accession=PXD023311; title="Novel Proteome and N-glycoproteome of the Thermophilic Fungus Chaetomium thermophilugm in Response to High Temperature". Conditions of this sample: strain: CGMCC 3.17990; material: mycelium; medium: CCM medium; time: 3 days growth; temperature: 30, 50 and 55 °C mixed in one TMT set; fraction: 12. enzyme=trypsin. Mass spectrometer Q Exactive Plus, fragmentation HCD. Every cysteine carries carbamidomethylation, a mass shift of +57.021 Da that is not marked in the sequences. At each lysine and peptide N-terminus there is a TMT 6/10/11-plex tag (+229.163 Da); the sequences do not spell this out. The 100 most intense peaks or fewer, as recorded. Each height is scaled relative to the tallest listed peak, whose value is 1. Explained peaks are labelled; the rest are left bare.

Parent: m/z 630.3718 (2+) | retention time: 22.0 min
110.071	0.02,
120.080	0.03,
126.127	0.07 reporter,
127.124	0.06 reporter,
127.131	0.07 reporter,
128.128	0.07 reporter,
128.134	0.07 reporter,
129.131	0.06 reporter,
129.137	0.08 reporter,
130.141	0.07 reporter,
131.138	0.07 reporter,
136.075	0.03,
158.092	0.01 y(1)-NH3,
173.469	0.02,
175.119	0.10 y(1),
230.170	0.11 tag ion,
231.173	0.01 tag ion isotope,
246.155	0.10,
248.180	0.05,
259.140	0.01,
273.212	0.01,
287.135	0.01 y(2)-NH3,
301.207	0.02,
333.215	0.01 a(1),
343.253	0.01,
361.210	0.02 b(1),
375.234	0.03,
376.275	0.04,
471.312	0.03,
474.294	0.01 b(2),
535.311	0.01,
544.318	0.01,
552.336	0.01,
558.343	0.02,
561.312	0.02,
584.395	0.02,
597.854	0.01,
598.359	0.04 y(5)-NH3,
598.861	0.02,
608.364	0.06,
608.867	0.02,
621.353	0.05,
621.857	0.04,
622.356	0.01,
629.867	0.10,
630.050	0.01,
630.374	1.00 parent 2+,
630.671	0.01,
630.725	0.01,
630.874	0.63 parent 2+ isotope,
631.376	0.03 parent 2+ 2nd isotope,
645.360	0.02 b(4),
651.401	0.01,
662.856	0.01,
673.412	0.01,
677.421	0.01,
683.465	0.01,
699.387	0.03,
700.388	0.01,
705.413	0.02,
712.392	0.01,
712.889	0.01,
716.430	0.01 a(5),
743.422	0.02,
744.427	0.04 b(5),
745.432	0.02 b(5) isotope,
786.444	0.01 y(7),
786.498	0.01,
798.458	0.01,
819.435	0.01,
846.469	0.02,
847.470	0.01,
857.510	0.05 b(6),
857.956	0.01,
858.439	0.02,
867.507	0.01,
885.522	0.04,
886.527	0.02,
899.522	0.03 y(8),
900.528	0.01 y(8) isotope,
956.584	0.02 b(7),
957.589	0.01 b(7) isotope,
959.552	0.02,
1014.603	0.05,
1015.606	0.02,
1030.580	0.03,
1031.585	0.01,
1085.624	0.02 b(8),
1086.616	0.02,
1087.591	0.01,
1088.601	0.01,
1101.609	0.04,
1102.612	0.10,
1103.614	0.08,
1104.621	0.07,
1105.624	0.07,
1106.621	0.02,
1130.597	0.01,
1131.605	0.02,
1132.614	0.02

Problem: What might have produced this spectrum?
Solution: MINGVLVER
Chance of being right: 99%